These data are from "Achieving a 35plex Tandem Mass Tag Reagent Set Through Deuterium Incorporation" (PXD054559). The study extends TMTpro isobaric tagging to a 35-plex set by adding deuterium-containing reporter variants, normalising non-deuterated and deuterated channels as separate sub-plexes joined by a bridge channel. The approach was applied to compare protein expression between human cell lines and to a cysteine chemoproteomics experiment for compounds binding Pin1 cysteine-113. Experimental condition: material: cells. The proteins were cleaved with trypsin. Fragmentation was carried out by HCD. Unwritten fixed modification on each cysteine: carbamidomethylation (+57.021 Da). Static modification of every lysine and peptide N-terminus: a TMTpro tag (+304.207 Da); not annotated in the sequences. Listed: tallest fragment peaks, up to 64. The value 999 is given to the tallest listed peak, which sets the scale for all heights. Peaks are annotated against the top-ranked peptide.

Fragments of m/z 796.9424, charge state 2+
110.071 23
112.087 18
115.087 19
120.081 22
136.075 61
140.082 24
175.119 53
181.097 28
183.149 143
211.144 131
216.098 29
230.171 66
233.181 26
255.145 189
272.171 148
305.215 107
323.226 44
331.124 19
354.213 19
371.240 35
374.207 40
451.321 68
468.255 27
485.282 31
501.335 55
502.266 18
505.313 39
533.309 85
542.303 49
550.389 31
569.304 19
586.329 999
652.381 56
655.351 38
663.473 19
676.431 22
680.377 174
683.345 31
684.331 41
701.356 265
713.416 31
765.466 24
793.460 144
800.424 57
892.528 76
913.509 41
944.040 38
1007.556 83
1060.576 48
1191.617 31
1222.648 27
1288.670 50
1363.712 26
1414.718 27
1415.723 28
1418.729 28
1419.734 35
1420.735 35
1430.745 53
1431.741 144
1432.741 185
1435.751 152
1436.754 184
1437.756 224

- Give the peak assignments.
  y_1 +R 175.12, y_2 +P 272.17, y_3 +V 371.24, y_4 +N 485.28, y_5 +T 586.33, y_6 +N[Deamidated] 701.36, y_7 +V 800.42, y_8 +I 913.51, y_9 +F 1060.58, y_10 +M 1191.62, b_2 +PM 533.31, b_3 +F 680.38, b_4 +I 793.46, b_5 +V 892.53, b_6 +N[Deamidated] 1007.56, b_8 +TN 1222.65, y_2-NH3 255.15, y_3-NH3 354.21, y_4-NH3 468.26, y_5-NH3 569.30, y_6-H2O 683.35, y_6-NH3 684.33, a_2 505.31, a_3 652.38, a_4 765.47, int(TN) 216.10, int(N[Deamidated]TN) 331.12, imm. R-NH3 112.09, imm. F 120.08, cleaved tag 305.22

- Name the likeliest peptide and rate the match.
  PMFIVN[Deamidated]TNVPR, probability 99%

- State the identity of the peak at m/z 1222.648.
  m/z 1222.648 is due to b_8, that is, the first 8 residues (PMFIVNTN), charge 1+.